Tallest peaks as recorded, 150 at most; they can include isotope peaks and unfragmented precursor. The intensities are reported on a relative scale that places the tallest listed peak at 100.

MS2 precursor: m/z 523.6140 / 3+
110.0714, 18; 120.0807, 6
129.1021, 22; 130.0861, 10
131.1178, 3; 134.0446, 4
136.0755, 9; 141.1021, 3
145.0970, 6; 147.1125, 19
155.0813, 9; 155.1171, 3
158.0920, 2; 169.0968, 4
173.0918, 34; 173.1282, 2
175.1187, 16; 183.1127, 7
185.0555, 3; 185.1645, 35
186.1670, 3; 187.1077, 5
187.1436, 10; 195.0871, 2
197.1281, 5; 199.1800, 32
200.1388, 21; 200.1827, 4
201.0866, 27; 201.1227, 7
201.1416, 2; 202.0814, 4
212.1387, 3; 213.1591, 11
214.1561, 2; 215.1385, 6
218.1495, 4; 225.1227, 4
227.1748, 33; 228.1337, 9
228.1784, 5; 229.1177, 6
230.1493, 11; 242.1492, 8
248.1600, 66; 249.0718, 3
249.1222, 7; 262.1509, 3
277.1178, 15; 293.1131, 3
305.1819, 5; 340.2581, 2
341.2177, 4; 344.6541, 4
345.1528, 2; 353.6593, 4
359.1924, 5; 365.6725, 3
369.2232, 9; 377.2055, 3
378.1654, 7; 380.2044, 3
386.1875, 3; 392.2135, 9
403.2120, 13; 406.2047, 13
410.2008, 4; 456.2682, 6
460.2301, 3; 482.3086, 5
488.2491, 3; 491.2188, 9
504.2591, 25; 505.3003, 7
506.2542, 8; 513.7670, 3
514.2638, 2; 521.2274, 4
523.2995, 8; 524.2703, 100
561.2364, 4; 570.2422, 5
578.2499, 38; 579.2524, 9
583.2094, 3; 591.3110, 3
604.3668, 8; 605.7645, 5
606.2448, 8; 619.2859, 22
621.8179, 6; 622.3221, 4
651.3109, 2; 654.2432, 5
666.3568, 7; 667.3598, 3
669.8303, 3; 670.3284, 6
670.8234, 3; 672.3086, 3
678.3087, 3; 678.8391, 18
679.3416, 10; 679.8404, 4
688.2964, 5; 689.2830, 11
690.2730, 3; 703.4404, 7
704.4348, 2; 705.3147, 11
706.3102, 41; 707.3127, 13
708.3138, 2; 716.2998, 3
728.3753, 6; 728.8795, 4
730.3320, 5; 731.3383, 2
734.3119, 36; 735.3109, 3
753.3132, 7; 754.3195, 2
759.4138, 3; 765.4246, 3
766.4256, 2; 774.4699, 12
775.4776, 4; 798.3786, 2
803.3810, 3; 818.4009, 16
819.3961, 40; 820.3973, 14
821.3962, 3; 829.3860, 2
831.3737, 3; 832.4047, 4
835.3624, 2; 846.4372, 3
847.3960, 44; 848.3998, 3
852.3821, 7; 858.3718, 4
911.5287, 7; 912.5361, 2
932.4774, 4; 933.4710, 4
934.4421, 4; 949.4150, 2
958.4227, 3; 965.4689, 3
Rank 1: IVNSDEHAVVISSAK
Confidence: firm
Other contenders: -
Modifications: none
Theoretical neutral mass: 1567.8206 Da
Error: -0.3 ppm
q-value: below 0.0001
Organism: Mus musculus
Neutral mass: 1567.820 Da
Peak labels:
110.0714	imm H
129.1021	y1-H2O
130.0861	y1-NH3
147.1125	y1
185.1645	a2
186.1670	a2 iso1
200.1388	y2-H2O
201.1227	y2-NH3
213.1591	b2
218.1495	y2
305.1819	y3
392.2135	y4
456.2682	y9++
505.3003	y5
604.3668	y6
621.8179	y12++
622.3221	y12++ iso1
669.8303	y13-H2O++
670.3284	y13-NH3++
678.8391	y13++
679.3416	y13++ iso1
679.8404	y13++ iso2
703.4404	y7
728.3753	y14++
728.8795	y14++ iso1
774.4699	y8
775.4776	y8 iso1
911.5287	y9
912.5361	y9 iso1
965.4689	b9
Further peaks fit a co-eluting peptide: AELDDTPMR (2+, m/z 524.24): y1 175.1187, b2 201.0866, y3 403.2120, y4 504.2591, y5 619.2859, y6 734.3119, y7 847.3960

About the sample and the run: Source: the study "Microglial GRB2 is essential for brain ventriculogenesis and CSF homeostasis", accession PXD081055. The sample analysed here came from Mus musculus. Recorded for this sample: material: whole brain; genotype: wild type (Grb2 fl/fl control). enzyme=trypsin. Spectra were recorded on Q Exactive Plus using HCD fragmentation.